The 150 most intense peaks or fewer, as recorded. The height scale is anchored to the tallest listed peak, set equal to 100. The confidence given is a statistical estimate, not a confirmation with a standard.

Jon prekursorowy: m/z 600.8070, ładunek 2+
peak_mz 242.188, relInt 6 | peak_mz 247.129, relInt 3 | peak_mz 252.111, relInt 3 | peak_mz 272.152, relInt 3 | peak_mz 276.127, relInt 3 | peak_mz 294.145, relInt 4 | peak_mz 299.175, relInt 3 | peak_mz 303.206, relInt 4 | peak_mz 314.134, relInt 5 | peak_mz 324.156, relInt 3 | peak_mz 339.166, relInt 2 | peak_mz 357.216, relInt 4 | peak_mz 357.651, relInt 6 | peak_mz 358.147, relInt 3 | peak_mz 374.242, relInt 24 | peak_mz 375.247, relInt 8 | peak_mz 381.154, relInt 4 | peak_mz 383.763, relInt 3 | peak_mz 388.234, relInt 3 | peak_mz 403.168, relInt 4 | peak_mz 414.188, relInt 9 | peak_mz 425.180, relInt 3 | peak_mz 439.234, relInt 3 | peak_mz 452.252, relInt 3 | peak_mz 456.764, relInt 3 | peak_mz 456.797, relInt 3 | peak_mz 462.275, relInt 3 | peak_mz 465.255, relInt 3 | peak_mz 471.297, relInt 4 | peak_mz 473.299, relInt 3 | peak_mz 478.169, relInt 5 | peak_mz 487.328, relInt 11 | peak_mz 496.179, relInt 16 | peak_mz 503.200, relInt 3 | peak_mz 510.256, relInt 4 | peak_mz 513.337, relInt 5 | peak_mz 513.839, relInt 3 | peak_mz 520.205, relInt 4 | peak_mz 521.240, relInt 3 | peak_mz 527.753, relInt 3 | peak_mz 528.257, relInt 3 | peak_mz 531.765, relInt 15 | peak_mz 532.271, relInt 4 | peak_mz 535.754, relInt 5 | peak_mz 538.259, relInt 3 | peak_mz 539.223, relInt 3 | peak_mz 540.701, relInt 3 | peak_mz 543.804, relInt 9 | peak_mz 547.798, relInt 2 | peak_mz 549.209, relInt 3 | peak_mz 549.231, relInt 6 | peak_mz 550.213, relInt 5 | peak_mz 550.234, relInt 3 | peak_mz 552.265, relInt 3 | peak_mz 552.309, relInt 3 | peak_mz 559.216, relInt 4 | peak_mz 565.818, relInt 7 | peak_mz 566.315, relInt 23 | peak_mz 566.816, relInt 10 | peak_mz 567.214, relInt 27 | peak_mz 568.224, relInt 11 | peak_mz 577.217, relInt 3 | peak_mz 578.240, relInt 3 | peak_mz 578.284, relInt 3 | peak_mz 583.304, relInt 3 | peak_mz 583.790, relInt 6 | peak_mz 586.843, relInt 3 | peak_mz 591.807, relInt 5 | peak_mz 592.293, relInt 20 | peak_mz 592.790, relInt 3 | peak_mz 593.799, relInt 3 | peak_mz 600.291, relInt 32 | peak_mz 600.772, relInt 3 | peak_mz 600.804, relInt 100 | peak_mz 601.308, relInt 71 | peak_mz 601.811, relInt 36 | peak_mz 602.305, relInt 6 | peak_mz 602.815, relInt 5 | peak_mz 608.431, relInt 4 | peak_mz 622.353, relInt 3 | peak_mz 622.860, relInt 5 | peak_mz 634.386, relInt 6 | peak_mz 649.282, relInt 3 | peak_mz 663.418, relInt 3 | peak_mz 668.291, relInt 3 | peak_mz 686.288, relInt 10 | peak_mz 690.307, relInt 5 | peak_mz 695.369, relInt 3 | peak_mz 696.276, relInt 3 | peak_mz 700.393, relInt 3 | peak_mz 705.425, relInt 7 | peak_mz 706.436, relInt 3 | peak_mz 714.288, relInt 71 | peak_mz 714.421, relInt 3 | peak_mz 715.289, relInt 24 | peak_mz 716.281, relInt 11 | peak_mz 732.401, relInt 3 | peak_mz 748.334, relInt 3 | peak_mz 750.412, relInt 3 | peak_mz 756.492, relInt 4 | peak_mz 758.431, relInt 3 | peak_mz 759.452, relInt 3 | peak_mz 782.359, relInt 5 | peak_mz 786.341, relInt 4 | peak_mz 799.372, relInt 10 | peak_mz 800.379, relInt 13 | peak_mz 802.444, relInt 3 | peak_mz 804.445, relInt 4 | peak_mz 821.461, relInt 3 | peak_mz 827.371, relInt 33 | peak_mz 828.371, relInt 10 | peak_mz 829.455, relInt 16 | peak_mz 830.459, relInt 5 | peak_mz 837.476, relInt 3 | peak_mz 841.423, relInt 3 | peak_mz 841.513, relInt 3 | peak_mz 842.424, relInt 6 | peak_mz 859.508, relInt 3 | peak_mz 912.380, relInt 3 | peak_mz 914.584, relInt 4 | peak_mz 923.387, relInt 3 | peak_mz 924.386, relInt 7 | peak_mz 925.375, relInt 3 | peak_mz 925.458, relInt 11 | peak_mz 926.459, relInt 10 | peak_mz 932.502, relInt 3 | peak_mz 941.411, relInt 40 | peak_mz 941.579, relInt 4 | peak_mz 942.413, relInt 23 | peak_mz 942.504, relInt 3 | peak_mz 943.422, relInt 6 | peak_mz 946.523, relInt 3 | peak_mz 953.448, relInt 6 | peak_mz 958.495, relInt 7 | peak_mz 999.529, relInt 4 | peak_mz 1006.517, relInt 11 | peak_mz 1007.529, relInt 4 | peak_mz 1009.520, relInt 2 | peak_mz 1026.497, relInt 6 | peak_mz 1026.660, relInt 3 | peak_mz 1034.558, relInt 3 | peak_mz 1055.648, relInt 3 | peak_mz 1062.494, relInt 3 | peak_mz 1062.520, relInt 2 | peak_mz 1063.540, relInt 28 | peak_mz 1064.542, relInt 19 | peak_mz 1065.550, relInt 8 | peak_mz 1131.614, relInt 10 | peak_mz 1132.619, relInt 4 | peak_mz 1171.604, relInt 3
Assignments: 374.242 (y3 +NIK) | 487.328 (y4 +I) | 634.386 (y5 +F) | 705.425 (y6 +A) | 1006.517 (y9 +GED) | 1063.540 (y10 +G) | 252.111 (b3 +HGG) | 381.154 (b4 +E) | 496.179 (b5 +D) | 567.214 (b6 +A) | 714.288 (b7 +F) | 357.651 (b7^2) | 827.371 (b8 +I) | 414.188 (b8^2) | 941.411 (b9 +N) | 527.753 (b10^2 +I) | 242.188 (y2-18) | 357.216 (y3-17) | 802.444 (y7-18) | 478.169 (b5-18) | 549.209 (b6-18) | 696.276 (b7-18) | 923.387 (b9-18) | 924.386 (b9-17) | 539.223 (a6) | 686.288 (a7) | 799.372 (a8) | 591.807 (prec-18^2) | 592.293 (prec-17^2) | 600.804 (prec^2) | 375.247 (y3 isotope) | 528.257 (b10^2 isotope) | 592.790 (prec-17^2 isotope) | 601.308 (prec^2 isotope) | 601.811 (prec^2 2nd isotope) | 715.289 (b7 isotope) | 828.371 (b8 isotope) | 942.413 (b9 isotope) | 943.422 (b9 2nd isotope) | 1064.542 (y10 isotope) | 1065.550 (y10 2nd isotope)
Plausible peptides:
* HGGEDAFINIK (99%)
PTMs: none; Elemental formula: C53H81N15O17; Error: +5.0 ppm; Explained intensity: 58%; Precursor neutral mass: 1199.599 Da

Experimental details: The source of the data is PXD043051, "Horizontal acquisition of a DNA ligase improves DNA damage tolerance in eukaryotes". The sample was obtained from Adineta vaga. The sample: material: whole animal soluble protein extract. Cleaved with trypsin. Spectra from timsTOF Pro.